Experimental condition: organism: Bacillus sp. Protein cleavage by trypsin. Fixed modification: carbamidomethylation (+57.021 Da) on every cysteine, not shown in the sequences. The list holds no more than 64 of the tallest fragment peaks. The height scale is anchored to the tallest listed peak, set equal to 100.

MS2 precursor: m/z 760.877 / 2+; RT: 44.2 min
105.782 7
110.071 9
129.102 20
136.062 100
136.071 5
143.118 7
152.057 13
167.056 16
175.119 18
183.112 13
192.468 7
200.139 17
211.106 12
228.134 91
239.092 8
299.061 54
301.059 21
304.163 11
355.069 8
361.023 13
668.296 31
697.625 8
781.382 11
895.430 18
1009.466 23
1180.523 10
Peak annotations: y1 +R at 175.119 | y2 +E at 304.163 | y5 +SNY at 668.296 | y6 +L at 781.382 | y7 +N at 895.430 | y8 +N at 1009.466 | y10 +GN at 1180.523 | b2 +LN at 228.134 | b2-NH3 at 211.106 | a2 at 200.139
Leading candidate: LNIGNNNLSNYER
Certainty: near certain, 99%
Chemical formula: C63H101N21O23
Calculated mass: 1519.7379 Da
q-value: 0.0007
Stretches of unproven order: L1-N2, G4-N5, S9-Y11